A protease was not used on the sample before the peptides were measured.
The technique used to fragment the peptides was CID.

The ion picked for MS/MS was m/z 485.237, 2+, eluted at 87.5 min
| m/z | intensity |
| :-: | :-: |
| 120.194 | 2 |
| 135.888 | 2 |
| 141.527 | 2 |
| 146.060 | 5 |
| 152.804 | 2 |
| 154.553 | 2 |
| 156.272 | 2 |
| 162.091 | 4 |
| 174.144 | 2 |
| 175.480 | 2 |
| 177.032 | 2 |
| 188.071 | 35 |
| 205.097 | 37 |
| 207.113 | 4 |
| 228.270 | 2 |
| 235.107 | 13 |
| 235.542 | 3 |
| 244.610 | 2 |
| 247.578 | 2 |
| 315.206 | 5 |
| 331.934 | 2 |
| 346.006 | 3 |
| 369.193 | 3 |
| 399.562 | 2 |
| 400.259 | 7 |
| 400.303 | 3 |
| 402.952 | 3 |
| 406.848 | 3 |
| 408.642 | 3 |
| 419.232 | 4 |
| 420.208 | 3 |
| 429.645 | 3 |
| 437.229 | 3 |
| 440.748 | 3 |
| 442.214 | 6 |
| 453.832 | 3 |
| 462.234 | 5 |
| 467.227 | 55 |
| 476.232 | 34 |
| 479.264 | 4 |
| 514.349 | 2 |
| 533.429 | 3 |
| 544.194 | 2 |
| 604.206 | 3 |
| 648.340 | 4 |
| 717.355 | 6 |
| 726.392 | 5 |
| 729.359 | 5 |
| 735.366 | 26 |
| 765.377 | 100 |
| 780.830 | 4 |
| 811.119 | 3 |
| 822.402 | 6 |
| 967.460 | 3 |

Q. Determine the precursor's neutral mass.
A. By the relation M = (m/z − 1.00728) × 2, M is 968.459 Da.

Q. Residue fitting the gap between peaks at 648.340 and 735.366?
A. Difference 87.026, in line with serine (S) (residue mass 87.032).

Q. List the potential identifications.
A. FSSKSDIW, probability 0.95

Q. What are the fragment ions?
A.
205.097	y1
207.113	a2
235.107	b2
476.232	precursor-H2O++
648.340	y5
717.355	y6-H2O
735.366	y6
765.377	b7
822.402	y7

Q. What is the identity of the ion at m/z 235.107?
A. The ion observed at m/z 235.107 is b2. It represents the first 2 residues (FS), charge 1+.

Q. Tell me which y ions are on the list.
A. y1, y5, y6 and y7.